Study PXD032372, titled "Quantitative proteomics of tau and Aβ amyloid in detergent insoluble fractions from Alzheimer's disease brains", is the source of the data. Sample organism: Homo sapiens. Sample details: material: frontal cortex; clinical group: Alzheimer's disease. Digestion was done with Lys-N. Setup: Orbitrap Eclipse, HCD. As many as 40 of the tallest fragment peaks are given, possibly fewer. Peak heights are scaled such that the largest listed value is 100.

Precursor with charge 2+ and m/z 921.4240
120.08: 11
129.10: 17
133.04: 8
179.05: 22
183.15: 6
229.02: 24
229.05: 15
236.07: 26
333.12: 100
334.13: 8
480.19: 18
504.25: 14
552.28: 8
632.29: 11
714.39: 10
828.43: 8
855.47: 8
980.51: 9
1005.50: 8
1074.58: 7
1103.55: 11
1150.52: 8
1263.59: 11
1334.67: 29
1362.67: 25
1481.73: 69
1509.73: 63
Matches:
- RFAEPIGGFQC[+57.0215]VFPGC[+57.0215]: very strong, 99%
Mods: carbamidomethylation on C11 and carbamidomethylation on C16; Theoretical neutral mass: 1840.8389 Da; Share of listed intensity explained: 71%; Organism: Homo sapiens; Order not shown by the fragments: R1-E4, P5-I6, F9-Q10
Ion assignments: 120.08 imm F | 133.04 imm C(cam) | 179.05 y(1) | 236.07 y(2) | 333.12 y(3) | 480.19 y(4) | 504.25 b(4) | 552.28 b(10)²⁺ | 632.29 b(11)²⁺ | 714.39 b(6) | 828.43 b(8) | 1103.55 b(10) | 1263.59 b(11) | 1481.73 a(13) | 1509.73 b(13)